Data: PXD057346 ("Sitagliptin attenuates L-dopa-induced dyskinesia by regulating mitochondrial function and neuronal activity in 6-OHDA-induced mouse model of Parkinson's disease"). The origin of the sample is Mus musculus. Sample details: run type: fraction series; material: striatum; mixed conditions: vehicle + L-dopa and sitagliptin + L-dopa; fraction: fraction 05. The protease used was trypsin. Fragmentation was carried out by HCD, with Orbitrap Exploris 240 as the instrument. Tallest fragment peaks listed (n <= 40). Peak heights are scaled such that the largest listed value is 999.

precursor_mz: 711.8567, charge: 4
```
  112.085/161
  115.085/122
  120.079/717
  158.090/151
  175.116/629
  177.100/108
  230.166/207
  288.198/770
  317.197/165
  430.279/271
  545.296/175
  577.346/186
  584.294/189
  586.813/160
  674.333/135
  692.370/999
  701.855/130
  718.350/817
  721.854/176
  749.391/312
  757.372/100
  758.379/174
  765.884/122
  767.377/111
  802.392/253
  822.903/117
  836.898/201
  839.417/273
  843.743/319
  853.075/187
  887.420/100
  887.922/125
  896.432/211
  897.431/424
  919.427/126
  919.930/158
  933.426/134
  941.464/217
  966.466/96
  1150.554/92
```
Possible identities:
  (tmt)-SIFDGFRDFQTETIRQEQELR | 99%
PTMs: a TMT 6/10/11-plex tag on the N-terminus
Formula: C122[13C]4H195N34[15N]O40
Mass error: -15.0 ppm
Bonds covered: 15 of 20
Organism: Mus musculus
Neutral mass: 2843.398 Da
Order taken from the database: F6-D8, T11-E12, I14-R15, Q18-E19
Peak labels: {"imm. R-NH3": 112.085, "imm. F": 120.079, "y1-NH3": 158.090, "y1": 175.116, "cleaved tag": 230.166, "y2": 288.198, "b1": 317.197, "b2": 430.279, "y4": 545.296, "b3": 577.346, "b8++": 584.294, "y9++": 586.813, "y5": 674.333, "b4": 692.370, "y11++": 701.855, "y17+++": 718.350, "b10++": 721.854, "b5": 749.391, "y12-NH3++": 757.372, "y12++": 765.884, "b17+++": 767.377, "y6": 802.392, "b12++": 836.898, "y13++": 839.417, "b19+++": 853.075, "b13++": 887.420, "y14-H2O++": 887.922, "y7-NH3": 941.464, "y15-NH3++": 966.466, "b8-NH3": 1150.554}